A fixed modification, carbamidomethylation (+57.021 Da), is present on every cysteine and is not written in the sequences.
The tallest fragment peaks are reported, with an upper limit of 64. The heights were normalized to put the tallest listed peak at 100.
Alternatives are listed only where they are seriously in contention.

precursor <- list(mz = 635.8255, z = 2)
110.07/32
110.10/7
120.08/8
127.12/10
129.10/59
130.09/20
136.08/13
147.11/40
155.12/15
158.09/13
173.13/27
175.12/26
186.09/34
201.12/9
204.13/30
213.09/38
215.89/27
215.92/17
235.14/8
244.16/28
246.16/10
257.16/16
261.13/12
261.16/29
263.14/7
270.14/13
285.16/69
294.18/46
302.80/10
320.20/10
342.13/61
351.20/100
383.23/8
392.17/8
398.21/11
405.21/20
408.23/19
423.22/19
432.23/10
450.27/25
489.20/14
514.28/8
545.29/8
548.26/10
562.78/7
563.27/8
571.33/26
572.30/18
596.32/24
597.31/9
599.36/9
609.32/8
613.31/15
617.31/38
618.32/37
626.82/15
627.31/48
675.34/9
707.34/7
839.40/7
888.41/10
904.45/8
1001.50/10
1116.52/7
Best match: (+26)-KDLYEPTHGGK (confidence 30%); or none of these (confidence 70%)
Neutral mass: 1269.636 Da
Peak identities:
110.07: Imm-H
127.12: a1
129.10: y1-H2O
130.09: y1-NH3
136.08: Imm-Y
147.11: y1
155.12: b1
204.13: y2
261.16: y3
270.14: b2
383.23: b3
398.21: y4
596.32: y6
626.82: p-H2O^2
627.31: p-NH3^2
675.34: b5
707.34: y7-H2O
888.41: y8
1001.50: y9

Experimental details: Sample origin: Mus musculus. Conditions of this sample: strain: C57BL/6; material: jejunum enterocytes. Digestion: trypsin. Fragmentation = HCD.